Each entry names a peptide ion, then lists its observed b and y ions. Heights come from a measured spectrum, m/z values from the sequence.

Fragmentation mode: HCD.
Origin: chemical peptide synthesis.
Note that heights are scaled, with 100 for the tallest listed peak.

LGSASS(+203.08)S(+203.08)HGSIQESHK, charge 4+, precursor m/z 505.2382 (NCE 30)
- Mz: 171.113 rel_int: 100 assignment: b2
- Mz: 885.442 rel_int: 90 assignment: y8
- Mz: 371.204 rel_int: 53 assignment: y3
- Mz: 258.145 rel_int: 35 assignment: b3
- Mz: 284.172 rel_int: 33 assignment: y2
- Mz: 500.246 rel_int: 32 assignment: y4
- Mz: 628.305 rel_int: 29 assignment: y5
- Mz: 1022.501 rel_int: 26 assignment: y9
- Mz: 511.754 rel_int: 15 assignment: y9++
- Mz: 147.113 rel_int: 9 assignment: y1
- Mz: 828.421 rel_int: 9 assignment: y7
- Mz: 329.182 rel_int: 8 assignment: b4
- Mz: 416.214 rel_int: 8 assignment: b5

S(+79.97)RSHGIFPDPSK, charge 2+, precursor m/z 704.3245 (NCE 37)
- Mz: 331.198 rel_int: 100 assignment: y3
- Mz: 234.145 rel_int: 29 assignment: y2
- Mz: 147.113 rel_int: 26 assignment: y1
- Mz: 543.277 rel_int: 13 assignment: y5
- Mz: 690.346 rel_int: 7 assignment: y6
- Mz: 433.189 rel_int: 4 assignment: b7++
- Mz: 446.225 rel_int: 4 assignment: y4
- Mz: 324.107 rel_int: 2 assignment: b2

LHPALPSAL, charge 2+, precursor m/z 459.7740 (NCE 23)
- Mz: 787.446 rel_int: 100 assignment: b8
- Mz: 132.102 rel_int: 91 assignment: y1
- Mz: 532.324 rel_int: 49 assignment: b5
- Mz: 387.224 rel_int: 31 assignment: y4
- Mz: 716.409 rel_int: 30 assignment: b7
- Mz: 203.139 rel_int: 25 assignment: y2
- Mz: 251.150 rel_int: 20 assignment: b2
- Mz: 394.227 rel_int: 14 assignment: b8++
- Mz: 419.240 rel_int: 7 assignment: b4
- Mz: 358.708 rel_int: 5 assignment: b7++
- Mz: 629.377 rel_int: 4 assignment: b6
- Mz: 668.398 rel_int: 4 assignment: y7
- Mz: 315.192 rel_int: 3 assignment: b6++
- Mz: 290.171 rel_int: 2 assignment: y3

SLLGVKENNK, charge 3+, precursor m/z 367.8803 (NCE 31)
- Mz: 632.336 rel_int: 100 assignment: y5
- Mz: 394.717 rel_int: 85 assignment: y7++
- Mz: 451.259 rel_int: 66 assignment: y8++
- Mz: 504.241 rel_int: 66 assignment: y4
- Mz: 788.426 rel_int: 62 assignment: y7
- Mz: 201.123 rel_int: 55 assignment: b2
- Mz: 316.672 rel_int: 36 assignment: y5++
- Mz: 375.199 rel_int: 28 assignment: y3
- Mz: 147.113 rel_int: 24 assignment: y1
- Mz: 731.405 rel_int: 19 assignment: y6
- Mz: 366.206 rel_int: 18 assignment: y6++
- Mz: 261.156 rel_int: 16 assignment: y2
- Mz: 507.801 rel_int: 3 assignment: y9++

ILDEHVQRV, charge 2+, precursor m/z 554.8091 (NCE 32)
- Mz: 882.443 rel_int: 100 assignment: y7
- Mz: 498.267 rel_int: 60 assignment: y8++
- Mz: 501.314 rel_int: 41 assignment: y4
- Mz: 638.373 rel_int: 41 assignment: y5
- Mz: 441.725 rel_int: 38 assignment: y7++
- Mz: 402.246 rel_int: 32 assignment: y3
- Mz: 767.416 rel_int: 32 assignment: y6
- Mz: 995.527 rel_int: 25 assignment: y8
- Mz: 319.690 rel_int: 22 assignment: y5++
- Mz: 227.175 rel_int: 16 assignment: b2
- Mz: 342.202 rel_int: 13 assignment: b3
- Mz: 384.212 rel_int: 13 assignment: y6++
- Mz: 274.187 rel_int: 9 assignment: y2
- Mz: 608.304 rel_int: 8 assignment: b5
- Mz: 496.270 rel_int: 7 assignment: b8++
- Mz: 707.372 rel_int: 5 assignment: b6
- Mz: 118.086 rel_int: 2 assignment: y1
- Mz: 471.245 rel_int: 2 assignment: b4
- Mz: 835.431 rel_int: 2 assignment: b7

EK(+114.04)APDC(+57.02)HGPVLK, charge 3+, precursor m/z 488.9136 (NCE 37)
- Mz: 511.758 rel_int: 100 assignment: y9++
- Mz: 147.113 rel_int: 97 assignment: y1
- Mz: 513.340 rel_int: 84 assignment: y5
- Mz: 260.197 rel_int: 66 assignment: y2
- Mz: 547.277 rel_int: 36 assignment: y10++
- Mz: 405.718 rel_int: 34 assignment: y7++
- Mz: 650.398 rel_int: 31 assignment: y6
- Mz: 456.318 rel_int: 27 assignment: y4
- Mz: 925.456 rel_int: 23 assignment: y8
- Mz: 810.429 rel_int: 19 assignment: y7
- Mz: 1022.509 rel_int: 18 assignment: y9
- Mz: 325.703 rel_int: 17 assignment: y6++
- Mz: 443.225 rel_int: 17 assignment: b3
- Mz: 463.232 rel_int: 14 assignment: y8++
- Mz: 372.188 rel_int: 12 assignment: b2
- Mz: 359.265 rel_int: 5 assignment: y3
- Mz: 505.211 rel_int: 4 assignment: b8++
- Mz: 655.305 rel_int: 3 assignment: b5
- Mz: 1093.546 rel_int: 3 assignment: y10
- Mz: 815.335 rel_int: 2 assignment: b6

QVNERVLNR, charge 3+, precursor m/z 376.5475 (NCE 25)
- Mz: 450.754 rel_int: 100 assignment: y7++
- Mz: 393.733 rel_int: 19 assignment: y6++
- Mz: 500.288 rel_int: 19 assignment: y8++
- Mz: 329.211 rel_int: 13 assignment: y5++
- Mz: 402.246 rel_int: 13 assignment: y3
- Mz: 289.162 rel_int: 9 assignment: y2
- Mz: 501.314 rel_int: 6 assignment: y4
- Mz: 175.119 rel_int: 4 assignment: y1
- Mz: 477.262 rel_int: 2 assignment: b8++

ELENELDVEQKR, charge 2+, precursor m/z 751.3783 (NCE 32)
- Mz: 774.410 rel_int: 100 assignment: y6
- Mz: 887.495 rel_int: 91 assignment: y7
- Mz: 659.383 rel_int: 62 assignment: y5
- Mz: 1130.580 rel_int: 52 assignment: y9
- Mz: 560.315 rel_int: 41 assignment: y4
- Mz: 1016.537 rel_int: 38 assignment: y8
- Mz: 243.134 rel_int: 36 assignment: b2
- Mz: 1259.623 rel_int: 33 assignment: y10
- Mz: 630.315 rel_int: 29 assignment: y10++
- Mz: 175.119 rel_int: 28 assignment: y1
- Mz: 431.272 rel_int: 27 assignment: y3
- Mz: 565.794 rel_int: 23 assignment: y9++
- Mz: 615.262 rel_int: 13 assignment: b5
- Mz: 303.214 rel_int: 12 assignment: y2
- Mz: 372.177 rel_int: 12 assignment: b3
- Mz: 686.857 rel_int: 10 assignment: y11++
- Mz: 486.219 rel_int: 9 assignment: b4
- Mz: 444.251 rel_int: 6 assignment: y7++
- Mz: 508.772 rel_int: 5 assignment: y8++
- Mz: 843.373 rel_int: 3 assignment: b7
- Mz: 387.709 rel_int: 2 assignment: y6++
- Mz: 728.346 rel_int: 2 assignment: b6
- Mz: 942.441 rel_int: 1 assignment: b8

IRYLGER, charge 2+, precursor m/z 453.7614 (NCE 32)
- Mz: 637.330 rel_int: 100 assignment: y5
- Mz: 175.119 rel_int: 79 assignment: y1
- Mz: 732.404 rel_int: 57 assignment: b6
- Mz: 474.267 rel_int: 24 assignment: y4
- Mz: 603.361 rel_int: 20 assignment: b5
- Mz: 270.192 rel_int: 18 assignment: b2
- Mz: 361.183 rel_int: 18 assignment: y3
- Mz: 397.219 rel_int: 18 assignment: y6++
- Mz: 546.340 rel_int: 18 assignment: b4
- Mz: 433.256 rel_int: 9 assignment: b3
- Mz: 304.162 rel_int: 2 assignment: y2

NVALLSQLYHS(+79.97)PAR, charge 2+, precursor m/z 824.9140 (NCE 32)
- Mz: 285.156 rel_int: 100 assignment: b3
- Mz: 214.119 rel_int: 66 assignment: b2
- Mz: 398.240 rel_int: 58 assignment: b4
- Mz: 1138.504 rel_int: 52 assignment: y9
- Mz: 343.209 rel_int: 45 assignment: y3
- Mz: 175.119 rel_int: 27 assignment: y1
- Mz: 718.358 rel_int: 26 assignment: y12++
- Mz: 1251.588 rel_int: 25 assignment: y10
- Mz: 682.840 rel_int: 20 assignment: y11++
- Mz: 810.329 rel_int: 20 assignment: y6
- Mz: 923.414 rel_int: 16 assignment: y7
- Mz: 647.266 rel_int: 15 assignment: y5
- Mz: 626.298 rel_int: 10 assignment: y10++
- Mz: 510.207 rel_int: 9 assignment: y4
- Mz: 767.893 rel_int: 9 assignment: y13++
- Mz: 1364.672 rel_int: 9 assignment: y11
- Mz: 1435.709 rel_int: 9 assignment: y12

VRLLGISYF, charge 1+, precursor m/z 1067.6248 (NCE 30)
- Mz: 902.546 rel_int: 100 assignment: b8
- Mz: 256.177 rel_int: 62 assignment: b2
- Mz: 652.450 rel_int: 58 assignment: b6
- Mz: 739.482 rel_int: 58 assignment: b7
- Mz: 482.345 rel_int: 38 assignment: b4
- Mz: 539.366 rel_int: 38 assignment: b5
- Mz: 329.150 rel_int: 32 assignment: y2

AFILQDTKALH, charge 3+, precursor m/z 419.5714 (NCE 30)
- Mz: 463.259 rel_int: 100 assignment: y8++
- Mz: 156.077 rel_int: 70 assignment: y1
- Mz: 684.367 rel_int: 61 assignment: y6
- Mz: 219.113 rel_int: 49 assignment: b2
- Mz: 406.717 rel_int: 42 assignment: y7++
- Mz: 812.426 rel_int: 42 assignment: y7
- Mz: 519.801 rel_int: 38 assignment: y9++
- Mz: 569.341 rel_int: 24 assignment: y5
- Mz: 340.198 rel_int: 23 assignment: y3
- Mz: 925.510 rel_int: 19 assignment: y8
- Mz: 285.174 rel_int: 17 assignment: y5++
- Mz: 269.161 rel_int: 11 assignment: y2
- Mz: 468.293 rel_int: 10 assignment: y4
- Mz: 573.340 rel_int: 9 assignment: b5
- Mz: 332.197 rel_int: 5 assignment: b3
- Mz: 342.687 rel_int: 3 assignment: y6++

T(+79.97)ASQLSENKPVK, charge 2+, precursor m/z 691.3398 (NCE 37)
- Mz: 801.446 rel_int: 100 assignment: y7
- Mz: 343.234 rel_int: 82 assignment: y3
- Mz: 914.531 rel_int: 66 assignment: y8
- Mz: 147.113 rel_int: 41 assignment: y1
- Mz: 1042.589 rel_int: 22 assignment: y9
- Mz: 585.372 rel_int: 21 assignment: y5
- Mz: 714.414 rel_int: 16 assignment: y6
- Mz: 471.329 rel_int: 15 assignment: y4
- Mz: 246.181 rel_int: 12 assignment: y2
- Mz: 1129.621 rel_int: 7 assignment: y10